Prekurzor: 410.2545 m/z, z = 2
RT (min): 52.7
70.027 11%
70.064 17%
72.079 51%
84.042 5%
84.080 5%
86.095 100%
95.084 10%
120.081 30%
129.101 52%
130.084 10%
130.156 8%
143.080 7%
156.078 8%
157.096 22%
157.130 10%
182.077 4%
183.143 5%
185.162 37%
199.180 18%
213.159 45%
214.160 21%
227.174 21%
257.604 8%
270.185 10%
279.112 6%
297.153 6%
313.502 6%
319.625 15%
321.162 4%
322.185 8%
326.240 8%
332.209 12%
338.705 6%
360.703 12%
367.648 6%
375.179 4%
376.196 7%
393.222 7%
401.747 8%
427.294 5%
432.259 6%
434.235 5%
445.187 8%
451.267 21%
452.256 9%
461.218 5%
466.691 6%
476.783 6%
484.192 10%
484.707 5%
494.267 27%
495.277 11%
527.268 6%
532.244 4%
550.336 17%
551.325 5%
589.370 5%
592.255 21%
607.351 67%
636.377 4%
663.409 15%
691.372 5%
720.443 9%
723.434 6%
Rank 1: VLLTAFR (prob. 90%)
Modified residues: none
Molecular formula: C39H66N10O9
Bonds covered: 5 of 6
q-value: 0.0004
From protein: 26S proteasome non-ATPase regulatory subunit RPN12A (L484_007834, W9RWK4)
Protein positions: 128-134
Order not fixed by the main ion series: F6-R7
Ions assigned:
  72.08 immonium V
  86.10 immonium L/I
  120.08 immonium F
  185.16 a2
  199.18 int. LL-CO
  213.16 b2
  227.17 int. LL
  322.19 y2
  326.24 b3
  376.20 y3-NH3
  393.22 y3
  401.75 p-NH3++
  427.29 b4
  494.27 y4
  607.35 y5
  720.44 y6

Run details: In terms of species, the sample is from Morus alba. The sample: material: suspension culture cells; extract: total protein, phenol extraction, tryptic digest; time: 72 h. enzyme=trypsin. Instrument: 6550 iFunnel Q-TOF LC/MS (fragmentation by CID).